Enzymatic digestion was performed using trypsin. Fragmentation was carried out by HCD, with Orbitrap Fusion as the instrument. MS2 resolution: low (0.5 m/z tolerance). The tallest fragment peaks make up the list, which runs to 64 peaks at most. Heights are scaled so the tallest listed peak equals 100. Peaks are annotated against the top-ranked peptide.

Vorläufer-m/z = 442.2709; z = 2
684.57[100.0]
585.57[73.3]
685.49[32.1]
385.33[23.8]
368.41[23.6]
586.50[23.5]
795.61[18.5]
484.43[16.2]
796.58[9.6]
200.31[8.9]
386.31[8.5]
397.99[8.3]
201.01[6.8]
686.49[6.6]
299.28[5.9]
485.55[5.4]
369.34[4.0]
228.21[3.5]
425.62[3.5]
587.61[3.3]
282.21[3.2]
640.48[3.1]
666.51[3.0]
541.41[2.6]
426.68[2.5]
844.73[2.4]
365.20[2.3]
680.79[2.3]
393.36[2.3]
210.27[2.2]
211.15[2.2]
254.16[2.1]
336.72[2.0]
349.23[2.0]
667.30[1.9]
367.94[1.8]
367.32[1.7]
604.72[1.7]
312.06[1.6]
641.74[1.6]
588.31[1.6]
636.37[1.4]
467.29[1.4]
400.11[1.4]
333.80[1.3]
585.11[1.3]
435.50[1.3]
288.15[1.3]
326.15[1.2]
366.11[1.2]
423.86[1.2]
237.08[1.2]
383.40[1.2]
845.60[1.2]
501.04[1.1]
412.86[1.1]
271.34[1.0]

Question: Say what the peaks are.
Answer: y3 +PIR at 385.33, y4 +V at 484.43, y5 +T at 585.57, y6 +V at 684.57, b2 +AQ at 200.31, b3 +V at 299.28, y3-NH3 at 368.41, y6-H2O at 666.51, y7-NH3 at 795.61, y7-H2O++ at 397.99, b3-NH3 at 282.21, y3-NH3 M+1 at 369.34, y3 M+1 at 386.31, y4 M+1 at 485.55, y5 M+1 at 586.50, y6 M+1 at 685.49, y7-NH3 M+1 at 796.58

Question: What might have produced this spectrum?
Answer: AQVTVPIR
ID confidence: high

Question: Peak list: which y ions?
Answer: y3, y4, y5 and y6.